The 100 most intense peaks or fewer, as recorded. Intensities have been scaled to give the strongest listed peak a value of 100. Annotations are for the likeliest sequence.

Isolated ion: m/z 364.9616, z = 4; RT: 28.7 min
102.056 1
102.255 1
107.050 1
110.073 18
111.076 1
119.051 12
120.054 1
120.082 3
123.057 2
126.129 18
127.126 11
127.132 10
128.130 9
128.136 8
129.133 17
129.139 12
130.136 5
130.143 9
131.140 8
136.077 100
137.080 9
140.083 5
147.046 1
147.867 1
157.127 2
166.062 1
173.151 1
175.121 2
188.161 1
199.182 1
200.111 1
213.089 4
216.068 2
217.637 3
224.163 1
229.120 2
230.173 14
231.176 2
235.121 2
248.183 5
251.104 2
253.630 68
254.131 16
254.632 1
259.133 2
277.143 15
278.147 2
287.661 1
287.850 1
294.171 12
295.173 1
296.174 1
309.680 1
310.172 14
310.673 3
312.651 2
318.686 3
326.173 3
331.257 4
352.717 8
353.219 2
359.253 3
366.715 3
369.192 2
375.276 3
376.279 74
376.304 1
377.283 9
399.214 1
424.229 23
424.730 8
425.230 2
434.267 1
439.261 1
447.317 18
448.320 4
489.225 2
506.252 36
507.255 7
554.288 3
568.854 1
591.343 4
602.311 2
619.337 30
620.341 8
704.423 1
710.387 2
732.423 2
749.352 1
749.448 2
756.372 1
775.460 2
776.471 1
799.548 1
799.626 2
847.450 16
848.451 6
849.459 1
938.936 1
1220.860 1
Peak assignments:
ion	m/z
y1	376.279
y2	447.317
y2++	224.163
b2	294.171
b4	506.252
b4++	253.630
b5	619.337
b5++	310.172
b6	732.423
b6++	366.715
b7	847.450
b7++	424.229
y1-NH3	359.253
b2-NH3	277.143
b4-NH3	489.225
b5-NH3	602.311
a5	591.343
a6	704.423
internal PD	213.089
internal DL	229.120
internal PDL	326.173
internal RPD	369.192
internal PDLI	439.261
internal PDLID	554.288
immonium H	110.073
immonium Y	136.077
intact tag	230.173
reporter	126.129
reporter	127.126
reporter	127.132
reporter	128.130
reporter	128.136
reporter	129.133
reporter	129.139
reporter	130.136
reporter	130.143
reporter	131.140
immonium H 13C	111.076
immonium Y 13C	137.080
intact tag 13C	231.176
b4++ 13C	254.131
b4++ 13C2	254.632
b2-NH3 13C	278.147
b2 13C	295.173
b5++ 13C	310.673
y1 13C	377.283
b7++ 13C	424.730
b7++ 13C2	425.230
y2 13C	448.320
b4 13C	507.255
b5 13C	620.341
b7 13C	848.451
b7 13C2	849.459
Peptide: HRPDLIDYAK(+229.16)
Certainty: 0.99
Modified residues: a TMT 6/10/11-plex tag on K10; Formula: C63[13C]4H106N17[15N]O18; Matched intensity: 87%; Backbone bonds with an ion: 7 of 9; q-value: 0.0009; Precursor neutral mass: 1455.817 Da

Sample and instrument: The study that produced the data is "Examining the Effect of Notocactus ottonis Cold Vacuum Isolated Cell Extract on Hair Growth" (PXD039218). Experimental condition: organism: Mus musculus; material: skin; treatment: vehicle (propylene glycol, ethanol, water); time: 1 week; fraction: 4. Protein cleavage by trypsin. Peptides were fragmented with HCD and the spectra were recorded on Q Exactive.